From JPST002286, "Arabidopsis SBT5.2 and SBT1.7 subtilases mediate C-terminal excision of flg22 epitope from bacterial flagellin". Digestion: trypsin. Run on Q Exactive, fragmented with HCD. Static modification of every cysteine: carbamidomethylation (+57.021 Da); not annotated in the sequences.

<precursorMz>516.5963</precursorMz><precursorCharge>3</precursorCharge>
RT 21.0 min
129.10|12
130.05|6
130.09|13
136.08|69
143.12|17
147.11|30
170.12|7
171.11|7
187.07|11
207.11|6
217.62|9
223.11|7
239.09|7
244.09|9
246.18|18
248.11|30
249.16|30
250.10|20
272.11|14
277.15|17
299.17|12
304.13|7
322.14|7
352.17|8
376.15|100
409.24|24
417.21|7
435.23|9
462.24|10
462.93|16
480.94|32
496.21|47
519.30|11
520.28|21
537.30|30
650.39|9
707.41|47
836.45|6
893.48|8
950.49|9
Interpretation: IYASYGGEGIQYVK (prob. 99%)
Mods: none | Molecular formula: C72H106N16O22 | Monoisotopic mass: 1546.7668 Da | Backbone bonds with an ion: 11 of 13 | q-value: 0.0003 | Protein match: Jacalin-related lectin 34 (JAL34, O04310) | Protein positions: 279-292 | Precursor neutral mass: 1546.767 Da
Interpreted peaks:
129.10|12 "y1-H2O"
130.05|6 "?"
130.09|13 "y1-NH3"
136.08|69 "imm(Y)"
143.12|17 "internal GI-CO"
147.11|30 "y1"
170.12|7 "?"
171.11|7 "internal GI"
187.07|11 "internal GE"
207.11|6 "?"
217.62|9 "?"
223.11|7 "?"
239.09|7 "?"
244.09|9 "internal GGE"
246.18|18 "y2"
248.11|30 "?"
249.16|30 "a2"
250.10|20 "?"
272.11|14 "?"
277.15|17 "b2"
299.17|12 "internal GIQ"
304.13|7 "internal YAS-H2O"
322.14|7 "internal YAS"
352.17|8 "?"
376.15|100 "?"
409.24|24 "y3"
417.21|7 "b4-H2O"
435.23|9 "b4"
462.24|10 "internal GIQY"
462.93|16 "?"
480.94|32 "?"
496.21|47 "?"
519.30|11 "y4-H2O"
520.28|21 "y4-NH3"
537.30|30 "y4"
650.39|9 "y5"
707.41|47 "y6"
836.45|6 "y7"
893.48|8 "y8"
950.49|9 "y9"